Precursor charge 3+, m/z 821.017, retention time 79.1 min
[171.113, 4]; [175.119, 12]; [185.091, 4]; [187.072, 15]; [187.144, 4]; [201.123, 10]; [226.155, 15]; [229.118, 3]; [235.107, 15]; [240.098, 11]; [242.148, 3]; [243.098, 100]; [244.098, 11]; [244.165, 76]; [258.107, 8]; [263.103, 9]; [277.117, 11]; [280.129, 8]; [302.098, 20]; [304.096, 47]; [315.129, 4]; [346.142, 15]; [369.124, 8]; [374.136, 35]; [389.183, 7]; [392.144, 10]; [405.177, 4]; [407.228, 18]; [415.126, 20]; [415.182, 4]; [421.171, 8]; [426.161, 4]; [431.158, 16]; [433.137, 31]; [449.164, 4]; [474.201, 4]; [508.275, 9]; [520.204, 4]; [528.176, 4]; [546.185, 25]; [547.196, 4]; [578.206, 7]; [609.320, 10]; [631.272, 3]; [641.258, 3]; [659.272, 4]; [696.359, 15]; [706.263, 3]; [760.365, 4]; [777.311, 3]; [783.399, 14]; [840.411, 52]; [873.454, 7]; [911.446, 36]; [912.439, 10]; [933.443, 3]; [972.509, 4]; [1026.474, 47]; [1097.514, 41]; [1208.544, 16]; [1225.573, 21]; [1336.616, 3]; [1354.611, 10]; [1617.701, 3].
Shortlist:
1) [+42.0106]-AEMGDIGEDFEQADAGSSTTYPK | high
Modifications: acetylation on the N-terminus
Formula: C103H153N25O43S
Intensity explained: 85%
Cleavages seen: 17 of 22
Source protein: Translation initiation factor 5A-like N-terminal domain-containing protein (DPMN_101013, A0A9D4R7Y2)
Neutral mass: 2460.029 Da
Residues whose order the peaks leave open: A1-E2, G7-F10, P22-K23
Ion assignments: 171.113 -> int(IG), 187.072 -> int(GE), 201.123 -> int(DI-CO), 226.155 -> y2-H2O, 229.118 -> int(DI), 235.107 -> int(DF-CO), 240.098 -> int(EQ-H2O), 243.098 -> b2, 244.165 -> y2, 258.107 -> int(EQ), 263.103 -> int(DF), 277.117 -> int(FE), 302.098 -> int(GED), 304.096 -> int(MGD), 315.129 -> int(QAD), 346.142 -> a3, 374.136 -> b3, 392.144 -> int(EDF), 405.177 -> int(FEQ), 407.228 -> y3, 415.182 -> int(DIGE), 431.158 -> b4, 433.137 -> int(EMGD), 449.164 -> int(GEDF), 508.275 -> y4, 520.204 -> int(DFEQ), 528.176 -> b5-H2O, 546.185 -> b5, 609.320 -> y5, 631.272 -> a6, 641.258 -> b6-H2O, 659.272 -> b6, 696.359 -> y6, 783.399 -> y7, 840.411 -> y8, 911.446 -> y9, 1026.474 -> y10, 1097.514 -> y11, 1208.544 -> y12-NH3, 1225.573 -> y12, 1336.616 -> y13-H2O, 1354.611 -> y13

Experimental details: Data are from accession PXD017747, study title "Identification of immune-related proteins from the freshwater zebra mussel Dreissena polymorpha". The sample was taken from Dreissena polymorpha. Cleavage enzyme: trypsin. Instrument used: Q Exactive HF.